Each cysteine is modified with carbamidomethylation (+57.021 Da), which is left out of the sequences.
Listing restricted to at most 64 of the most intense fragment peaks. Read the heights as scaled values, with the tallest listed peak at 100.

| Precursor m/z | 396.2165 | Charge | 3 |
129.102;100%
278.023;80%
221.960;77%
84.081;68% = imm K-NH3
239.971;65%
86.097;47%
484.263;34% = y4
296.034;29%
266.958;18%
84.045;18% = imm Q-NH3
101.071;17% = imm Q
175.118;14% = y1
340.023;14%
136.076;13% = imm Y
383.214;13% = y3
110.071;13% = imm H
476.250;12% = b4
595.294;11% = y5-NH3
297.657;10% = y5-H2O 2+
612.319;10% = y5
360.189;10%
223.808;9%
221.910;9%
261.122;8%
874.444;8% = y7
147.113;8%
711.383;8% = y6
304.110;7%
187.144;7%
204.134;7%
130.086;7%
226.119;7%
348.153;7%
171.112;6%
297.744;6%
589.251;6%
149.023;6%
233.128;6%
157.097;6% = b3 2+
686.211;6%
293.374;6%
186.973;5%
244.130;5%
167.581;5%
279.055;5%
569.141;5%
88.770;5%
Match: KSPYVQTAHR
Chance of being right: 99%
Theoretical neutral mass: 1185.6255 Da
Precursor mass error: +1.9 ppm
Explained intensity: 30%
Bond coverage: 6 of 9

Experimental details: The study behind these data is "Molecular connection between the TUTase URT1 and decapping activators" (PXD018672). The sample derives from Arabidopsis thaliana. Digestion protease: trypsin.